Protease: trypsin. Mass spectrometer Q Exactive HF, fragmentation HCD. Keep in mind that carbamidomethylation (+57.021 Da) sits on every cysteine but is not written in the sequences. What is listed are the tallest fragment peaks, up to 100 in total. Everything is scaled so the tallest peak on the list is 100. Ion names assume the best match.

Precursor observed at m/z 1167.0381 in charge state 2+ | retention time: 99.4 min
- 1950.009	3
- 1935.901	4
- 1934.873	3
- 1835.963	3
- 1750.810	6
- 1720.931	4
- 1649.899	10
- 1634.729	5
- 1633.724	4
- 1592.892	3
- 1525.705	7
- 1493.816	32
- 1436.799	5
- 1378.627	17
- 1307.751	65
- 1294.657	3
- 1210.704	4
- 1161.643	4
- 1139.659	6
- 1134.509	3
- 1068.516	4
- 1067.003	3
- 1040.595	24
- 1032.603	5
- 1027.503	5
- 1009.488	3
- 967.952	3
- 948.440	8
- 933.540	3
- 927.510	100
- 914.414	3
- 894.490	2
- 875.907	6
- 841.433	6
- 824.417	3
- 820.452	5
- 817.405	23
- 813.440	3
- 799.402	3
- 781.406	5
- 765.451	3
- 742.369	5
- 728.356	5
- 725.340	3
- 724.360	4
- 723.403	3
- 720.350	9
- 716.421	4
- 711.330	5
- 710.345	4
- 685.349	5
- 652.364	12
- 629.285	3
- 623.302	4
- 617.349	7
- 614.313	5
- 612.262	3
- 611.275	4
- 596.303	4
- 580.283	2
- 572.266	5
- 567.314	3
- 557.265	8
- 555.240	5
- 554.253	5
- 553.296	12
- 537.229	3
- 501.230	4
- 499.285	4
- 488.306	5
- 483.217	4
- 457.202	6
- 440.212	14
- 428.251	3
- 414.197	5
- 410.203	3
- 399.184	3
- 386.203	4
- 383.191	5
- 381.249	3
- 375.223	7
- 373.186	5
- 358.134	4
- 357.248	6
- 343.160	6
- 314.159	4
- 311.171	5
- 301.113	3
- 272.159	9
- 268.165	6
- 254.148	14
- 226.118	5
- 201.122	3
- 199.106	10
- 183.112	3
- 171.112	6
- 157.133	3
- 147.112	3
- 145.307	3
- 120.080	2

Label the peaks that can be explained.
y_7+ 817.405; y_12+ 1378.627; y_6+ 720.350; y_8+ 948.440; y_13+ 1525.705; y_15+ 1750.810; y_15++ 875.907; y_5+ 623.302; y_19++ 1067.003; y_17+ 1934.873; y_7-H2O+ 799.402; y_10+ 1134.509; y_1+ 147.112; y_17++ 967.952; b_4+ 399.184; imm. F 120.080

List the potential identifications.
  AEPTPSPQFPFADMPPPDTYK | high, 99%
Apparently also in the isolation window: ISAINDAGVGEPAVIPNVEIVEK (2+, m/z 1167.62): b_2+ 201.122; b_3+ 272.159; y_3+ 375.223; y_4+ 488.306; b_5+ 499.285; b_6+ 614.313; y_5+ 617.349; b_7+ 685.349; y_6+ 716.421; b_8+ 742.369; b_9+ 841.433; y_8+ 927.510; b_11+ 1027.503; y_9+ 1040.595; y_10+ 1139.659; y_11+ 1210.704; b_14+ 1294.657; y_12+ 1307.751; y_13+ 1436.799; y_14+ 1493.816; y_15+ 1592.892; y_16+ 1649.899; y_17+ 1720.931; y_18+ 1835.963; y_19+ 1950.009